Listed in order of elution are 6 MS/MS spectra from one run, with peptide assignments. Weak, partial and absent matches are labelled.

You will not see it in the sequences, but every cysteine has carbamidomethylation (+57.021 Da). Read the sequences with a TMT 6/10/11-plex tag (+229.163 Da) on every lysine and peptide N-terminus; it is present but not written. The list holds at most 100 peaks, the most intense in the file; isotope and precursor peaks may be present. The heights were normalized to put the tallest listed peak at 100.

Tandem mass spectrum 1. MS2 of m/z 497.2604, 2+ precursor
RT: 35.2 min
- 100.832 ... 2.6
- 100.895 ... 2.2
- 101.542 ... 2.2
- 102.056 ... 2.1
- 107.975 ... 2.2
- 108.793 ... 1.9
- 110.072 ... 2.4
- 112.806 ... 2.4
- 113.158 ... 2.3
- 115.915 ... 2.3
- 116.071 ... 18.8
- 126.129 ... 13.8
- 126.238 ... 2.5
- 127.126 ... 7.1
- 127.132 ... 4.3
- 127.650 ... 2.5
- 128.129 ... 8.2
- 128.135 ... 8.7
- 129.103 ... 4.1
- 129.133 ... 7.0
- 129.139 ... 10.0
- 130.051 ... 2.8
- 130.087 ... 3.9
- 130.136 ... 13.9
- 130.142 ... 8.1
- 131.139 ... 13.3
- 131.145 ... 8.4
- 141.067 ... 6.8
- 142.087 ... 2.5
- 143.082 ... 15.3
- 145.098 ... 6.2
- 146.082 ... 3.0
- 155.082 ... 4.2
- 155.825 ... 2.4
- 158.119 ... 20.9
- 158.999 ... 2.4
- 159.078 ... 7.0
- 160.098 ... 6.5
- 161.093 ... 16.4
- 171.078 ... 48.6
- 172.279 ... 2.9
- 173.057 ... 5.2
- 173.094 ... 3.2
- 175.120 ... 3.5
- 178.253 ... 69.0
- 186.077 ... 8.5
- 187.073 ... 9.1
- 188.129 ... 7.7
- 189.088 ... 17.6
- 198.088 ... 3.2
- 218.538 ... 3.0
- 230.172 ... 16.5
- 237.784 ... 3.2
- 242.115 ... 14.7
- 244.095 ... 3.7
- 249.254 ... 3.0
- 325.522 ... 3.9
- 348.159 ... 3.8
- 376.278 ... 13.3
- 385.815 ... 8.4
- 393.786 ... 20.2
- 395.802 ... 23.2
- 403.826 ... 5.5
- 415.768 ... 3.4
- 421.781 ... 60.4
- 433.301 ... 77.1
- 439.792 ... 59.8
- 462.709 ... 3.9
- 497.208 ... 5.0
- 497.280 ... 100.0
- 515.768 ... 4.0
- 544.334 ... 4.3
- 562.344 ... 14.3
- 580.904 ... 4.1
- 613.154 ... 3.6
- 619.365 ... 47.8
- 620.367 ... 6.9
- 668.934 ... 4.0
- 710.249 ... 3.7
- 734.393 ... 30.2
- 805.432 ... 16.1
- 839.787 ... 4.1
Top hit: unidentified

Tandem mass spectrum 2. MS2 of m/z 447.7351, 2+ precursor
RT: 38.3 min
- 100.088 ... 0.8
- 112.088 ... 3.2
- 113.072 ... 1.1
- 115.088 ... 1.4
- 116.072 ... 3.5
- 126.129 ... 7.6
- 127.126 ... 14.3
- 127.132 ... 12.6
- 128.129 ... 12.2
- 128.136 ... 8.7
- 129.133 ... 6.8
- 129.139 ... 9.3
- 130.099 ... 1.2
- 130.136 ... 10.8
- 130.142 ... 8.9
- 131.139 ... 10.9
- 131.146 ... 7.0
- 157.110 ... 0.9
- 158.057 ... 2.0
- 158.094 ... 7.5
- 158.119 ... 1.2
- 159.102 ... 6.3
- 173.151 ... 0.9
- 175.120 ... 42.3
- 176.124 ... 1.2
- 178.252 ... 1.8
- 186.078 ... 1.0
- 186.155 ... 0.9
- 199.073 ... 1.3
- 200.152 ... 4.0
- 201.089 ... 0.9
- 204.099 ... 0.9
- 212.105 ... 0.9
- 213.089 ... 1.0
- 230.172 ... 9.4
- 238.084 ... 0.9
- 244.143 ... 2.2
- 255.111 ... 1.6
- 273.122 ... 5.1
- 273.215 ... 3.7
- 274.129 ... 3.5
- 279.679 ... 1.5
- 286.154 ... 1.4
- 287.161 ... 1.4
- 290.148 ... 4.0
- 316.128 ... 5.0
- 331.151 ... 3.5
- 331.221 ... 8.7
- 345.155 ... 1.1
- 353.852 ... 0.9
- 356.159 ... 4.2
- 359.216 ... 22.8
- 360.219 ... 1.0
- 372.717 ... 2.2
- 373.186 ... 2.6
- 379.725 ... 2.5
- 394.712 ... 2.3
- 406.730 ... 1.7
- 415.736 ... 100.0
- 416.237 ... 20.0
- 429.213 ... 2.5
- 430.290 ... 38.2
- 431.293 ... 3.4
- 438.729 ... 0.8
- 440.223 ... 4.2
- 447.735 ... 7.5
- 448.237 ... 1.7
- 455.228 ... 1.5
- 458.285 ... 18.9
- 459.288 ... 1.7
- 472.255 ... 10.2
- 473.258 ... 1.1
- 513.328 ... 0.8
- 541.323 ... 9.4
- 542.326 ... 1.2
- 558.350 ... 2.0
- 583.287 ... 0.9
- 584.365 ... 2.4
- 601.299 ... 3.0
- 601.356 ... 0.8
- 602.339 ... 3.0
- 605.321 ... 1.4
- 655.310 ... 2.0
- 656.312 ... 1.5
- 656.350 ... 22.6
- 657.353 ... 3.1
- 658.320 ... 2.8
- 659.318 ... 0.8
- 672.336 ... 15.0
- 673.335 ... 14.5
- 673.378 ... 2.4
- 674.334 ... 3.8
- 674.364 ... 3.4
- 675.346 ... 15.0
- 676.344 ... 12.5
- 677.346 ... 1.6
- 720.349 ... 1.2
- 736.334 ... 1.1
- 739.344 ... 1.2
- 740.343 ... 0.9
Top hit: not identified

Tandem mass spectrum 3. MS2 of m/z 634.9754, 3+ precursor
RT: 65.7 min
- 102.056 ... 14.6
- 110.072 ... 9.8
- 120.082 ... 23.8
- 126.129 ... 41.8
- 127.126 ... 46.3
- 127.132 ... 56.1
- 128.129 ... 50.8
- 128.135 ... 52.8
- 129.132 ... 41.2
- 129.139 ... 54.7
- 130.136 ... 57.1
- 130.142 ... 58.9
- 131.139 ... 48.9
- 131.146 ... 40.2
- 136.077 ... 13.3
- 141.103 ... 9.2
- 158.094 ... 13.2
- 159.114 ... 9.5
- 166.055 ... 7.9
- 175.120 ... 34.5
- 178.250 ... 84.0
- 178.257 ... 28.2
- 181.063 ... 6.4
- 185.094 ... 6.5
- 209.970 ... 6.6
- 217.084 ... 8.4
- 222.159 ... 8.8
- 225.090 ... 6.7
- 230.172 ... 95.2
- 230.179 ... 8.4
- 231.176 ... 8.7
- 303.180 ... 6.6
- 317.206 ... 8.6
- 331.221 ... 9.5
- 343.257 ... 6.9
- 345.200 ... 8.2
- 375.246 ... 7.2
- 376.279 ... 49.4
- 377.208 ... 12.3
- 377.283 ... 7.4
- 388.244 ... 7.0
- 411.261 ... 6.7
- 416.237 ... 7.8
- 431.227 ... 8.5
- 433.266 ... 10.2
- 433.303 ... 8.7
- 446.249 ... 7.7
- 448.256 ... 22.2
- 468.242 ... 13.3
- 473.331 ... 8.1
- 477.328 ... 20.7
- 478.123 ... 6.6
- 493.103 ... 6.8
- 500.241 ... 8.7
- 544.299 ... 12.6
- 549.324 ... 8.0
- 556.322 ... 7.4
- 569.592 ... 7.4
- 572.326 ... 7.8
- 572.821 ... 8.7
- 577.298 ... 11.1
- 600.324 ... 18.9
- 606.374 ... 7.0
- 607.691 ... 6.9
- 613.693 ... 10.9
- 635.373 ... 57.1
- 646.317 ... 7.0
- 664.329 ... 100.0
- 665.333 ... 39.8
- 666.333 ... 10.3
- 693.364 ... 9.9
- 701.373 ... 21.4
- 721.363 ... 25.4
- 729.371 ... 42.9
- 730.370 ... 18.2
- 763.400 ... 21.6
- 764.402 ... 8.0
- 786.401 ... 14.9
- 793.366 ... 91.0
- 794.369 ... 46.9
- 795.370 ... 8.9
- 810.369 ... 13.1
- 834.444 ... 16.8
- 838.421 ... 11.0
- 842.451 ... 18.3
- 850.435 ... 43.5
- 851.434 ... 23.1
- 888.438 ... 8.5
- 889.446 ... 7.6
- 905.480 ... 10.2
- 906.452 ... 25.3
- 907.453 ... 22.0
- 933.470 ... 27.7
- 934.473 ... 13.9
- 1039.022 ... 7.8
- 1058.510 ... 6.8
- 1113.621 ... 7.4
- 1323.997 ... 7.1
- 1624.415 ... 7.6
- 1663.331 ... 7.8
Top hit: M(ox)TGEELM(ox)SVSETTAR [98%]
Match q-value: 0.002
Protein's organism: Desulfitobacterium hafniense
Fragment matches: 175.120 y1; 448.256 y4; 577.298 y5; 763.400 y7; 850.435 y8; 377.208 b1; 793.366 b5; 906.452 b6; 158.094 y1-NH3; 431.227 y4-NH3; 933.470 y9-CH4SO; 600.324 b4-CH4SO; 646.317 b4-H2O; 729.371 b5-CH4SO; 842.451 b6-CH4SO; 888.438 b6-H2O; 102.056 imm. E; 230.172 whole tag; 126.129 reporter ion; 127.126 reporter ion; 127.132 reporter ion; 128.129 reporter ion; 128.135 reporter ion; 129.132 reporter ion; 129.139 reporter ion; 130.136 reporter ion; 130.142 reporter ion; 131.139 reporter ion; 131.146 reporter ion; 231.176 whole tag 13C; 730.370 b5-CH4SO 13C; 764.402 y7 13C; 794.369 b5 13C; 795.370 b5 13C2; 851.434 y8 13C; 889.446 b6-H2O 13C; 907.453 b6 13C; 934.473 y9-CH4SO 13C

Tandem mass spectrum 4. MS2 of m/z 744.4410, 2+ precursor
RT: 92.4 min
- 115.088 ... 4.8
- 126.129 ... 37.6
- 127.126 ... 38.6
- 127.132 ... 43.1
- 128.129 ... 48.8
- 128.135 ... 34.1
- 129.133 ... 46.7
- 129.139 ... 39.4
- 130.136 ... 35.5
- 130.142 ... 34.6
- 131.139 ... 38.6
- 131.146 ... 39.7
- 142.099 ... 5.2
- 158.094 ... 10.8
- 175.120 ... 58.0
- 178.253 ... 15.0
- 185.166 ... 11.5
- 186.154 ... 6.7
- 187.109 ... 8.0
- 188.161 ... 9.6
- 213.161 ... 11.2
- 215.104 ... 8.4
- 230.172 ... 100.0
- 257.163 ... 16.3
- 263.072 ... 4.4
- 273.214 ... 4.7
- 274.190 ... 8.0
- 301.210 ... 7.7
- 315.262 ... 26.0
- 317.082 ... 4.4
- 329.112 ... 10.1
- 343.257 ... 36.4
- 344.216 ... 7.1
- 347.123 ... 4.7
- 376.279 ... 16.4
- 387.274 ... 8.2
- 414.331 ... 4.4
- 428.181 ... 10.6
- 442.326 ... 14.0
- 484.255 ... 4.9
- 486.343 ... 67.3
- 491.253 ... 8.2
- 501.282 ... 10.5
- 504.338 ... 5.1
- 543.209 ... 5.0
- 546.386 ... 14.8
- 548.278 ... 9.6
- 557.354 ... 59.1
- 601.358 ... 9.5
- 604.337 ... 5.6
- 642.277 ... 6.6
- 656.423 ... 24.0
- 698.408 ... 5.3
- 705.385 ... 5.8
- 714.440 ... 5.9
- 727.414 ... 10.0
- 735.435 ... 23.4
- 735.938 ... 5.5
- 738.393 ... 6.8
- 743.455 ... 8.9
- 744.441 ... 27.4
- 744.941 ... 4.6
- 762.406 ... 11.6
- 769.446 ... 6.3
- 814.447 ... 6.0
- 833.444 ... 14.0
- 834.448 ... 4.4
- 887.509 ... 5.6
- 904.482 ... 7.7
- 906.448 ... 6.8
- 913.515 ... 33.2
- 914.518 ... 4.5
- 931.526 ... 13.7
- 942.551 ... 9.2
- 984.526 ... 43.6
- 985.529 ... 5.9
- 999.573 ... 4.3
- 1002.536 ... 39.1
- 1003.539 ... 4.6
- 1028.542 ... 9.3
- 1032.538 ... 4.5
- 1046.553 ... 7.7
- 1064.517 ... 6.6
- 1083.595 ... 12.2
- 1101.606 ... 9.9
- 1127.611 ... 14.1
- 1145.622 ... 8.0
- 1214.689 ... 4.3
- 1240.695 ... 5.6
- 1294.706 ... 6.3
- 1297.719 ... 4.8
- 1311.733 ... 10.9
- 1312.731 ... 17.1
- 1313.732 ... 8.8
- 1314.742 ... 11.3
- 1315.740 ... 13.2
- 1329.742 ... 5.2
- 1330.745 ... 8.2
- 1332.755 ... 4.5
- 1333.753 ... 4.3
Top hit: not identified

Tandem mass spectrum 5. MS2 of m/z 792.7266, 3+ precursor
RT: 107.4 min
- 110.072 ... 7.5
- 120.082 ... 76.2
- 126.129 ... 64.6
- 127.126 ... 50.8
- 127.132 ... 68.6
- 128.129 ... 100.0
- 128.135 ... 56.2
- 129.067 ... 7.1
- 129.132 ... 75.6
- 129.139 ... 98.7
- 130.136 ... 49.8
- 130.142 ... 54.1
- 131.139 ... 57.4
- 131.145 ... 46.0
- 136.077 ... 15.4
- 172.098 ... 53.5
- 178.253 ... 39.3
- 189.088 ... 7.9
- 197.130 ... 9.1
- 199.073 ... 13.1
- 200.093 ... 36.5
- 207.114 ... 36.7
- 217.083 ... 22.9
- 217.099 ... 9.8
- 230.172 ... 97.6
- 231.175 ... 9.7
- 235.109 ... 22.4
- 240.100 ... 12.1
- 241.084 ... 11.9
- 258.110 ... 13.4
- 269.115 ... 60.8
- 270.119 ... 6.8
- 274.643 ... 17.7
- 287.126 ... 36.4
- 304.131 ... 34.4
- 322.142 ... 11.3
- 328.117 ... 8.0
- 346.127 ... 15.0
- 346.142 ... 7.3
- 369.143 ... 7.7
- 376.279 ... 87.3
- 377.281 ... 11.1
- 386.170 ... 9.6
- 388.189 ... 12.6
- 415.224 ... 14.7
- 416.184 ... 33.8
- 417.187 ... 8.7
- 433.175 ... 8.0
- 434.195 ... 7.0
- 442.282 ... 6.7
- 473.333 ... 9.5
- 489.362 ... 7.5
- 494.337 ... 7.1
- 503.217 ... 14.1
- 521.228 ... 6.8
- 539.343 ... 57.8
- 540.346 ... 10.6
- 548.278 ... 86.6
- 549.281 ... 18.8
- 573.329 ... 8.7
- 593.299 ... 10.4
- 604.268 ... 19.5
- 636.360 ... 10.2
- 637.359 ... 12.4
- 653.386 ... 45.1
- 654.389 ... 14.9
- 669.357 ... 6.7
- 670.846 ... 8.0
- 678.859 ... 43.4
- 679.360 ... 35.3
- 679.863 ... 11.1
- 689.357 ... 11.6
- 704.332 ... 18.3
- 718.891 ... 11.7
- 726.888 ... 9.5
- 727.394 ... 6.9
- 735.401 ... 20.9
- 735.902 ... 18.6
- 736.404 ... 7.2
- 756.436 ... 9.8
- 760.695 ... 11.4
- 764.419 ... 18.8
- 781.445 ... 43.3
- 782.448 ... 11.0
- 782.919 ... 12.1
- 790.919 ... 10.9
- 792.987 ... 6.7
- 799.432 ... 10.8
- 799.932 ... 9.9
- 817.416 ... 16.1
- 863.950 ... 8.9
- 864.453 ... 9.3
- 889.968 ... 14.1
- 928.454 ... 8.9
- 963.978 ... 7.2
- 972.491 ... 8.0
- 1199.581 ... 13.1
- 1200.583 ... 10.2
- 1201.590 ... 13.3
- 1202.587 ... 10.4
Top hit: not identified

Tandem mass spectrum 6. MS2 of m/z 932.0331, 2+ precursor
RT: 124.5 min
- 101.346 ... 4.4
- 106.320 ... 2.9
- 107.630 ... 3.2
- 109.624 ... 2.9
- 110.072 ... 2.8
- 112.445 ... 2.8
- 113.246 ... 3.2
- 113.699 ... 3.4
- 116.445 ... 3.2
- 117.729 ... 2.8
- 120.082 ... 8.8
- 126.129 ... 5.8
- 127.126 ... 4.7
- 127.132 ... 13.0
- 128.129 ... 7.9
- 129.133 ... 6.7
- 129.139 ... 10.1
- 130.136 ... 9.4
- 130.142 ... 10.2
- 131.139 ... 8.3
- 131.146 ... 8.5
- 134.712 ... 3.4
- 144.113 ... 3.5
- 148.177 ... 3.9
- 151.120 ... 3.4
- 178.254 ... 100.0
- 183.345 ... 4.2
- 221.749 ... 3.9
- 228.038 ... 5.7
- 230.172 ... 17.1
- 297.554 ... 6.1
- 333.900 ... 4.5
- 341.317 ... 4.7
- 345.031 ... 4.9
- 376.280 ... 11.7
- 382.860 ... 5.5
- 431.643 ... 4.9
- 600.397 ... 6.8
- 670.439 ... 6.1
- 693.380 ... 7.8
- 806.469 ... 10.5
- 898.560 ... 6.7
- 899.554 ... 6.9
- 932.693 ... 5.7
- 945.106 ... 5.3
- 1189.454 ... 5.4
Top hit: unassigned

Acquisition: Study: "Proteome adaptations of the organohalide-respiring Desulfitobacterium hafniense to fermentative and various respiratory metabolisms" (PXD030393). The sample under study is from Desulfitobacterium hafniense DCB-2. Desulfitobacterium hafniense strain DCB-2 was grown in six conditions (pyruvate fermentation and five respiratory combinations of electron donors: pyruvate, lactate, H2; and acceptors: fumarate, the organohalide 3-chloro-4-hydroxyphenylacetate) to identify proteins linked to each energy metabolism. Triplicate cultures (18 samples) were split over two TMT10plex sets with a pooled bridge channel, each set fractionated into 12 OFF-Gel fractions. Sample details: strain: DCB-2; material: cells; extract: OFF-Gel peptide fraction; fraction: 01. Proteins were subjected to digestion with trypsin. Fragment spectra were generated by HCD and measured on Orbitrap Fusion Lumos.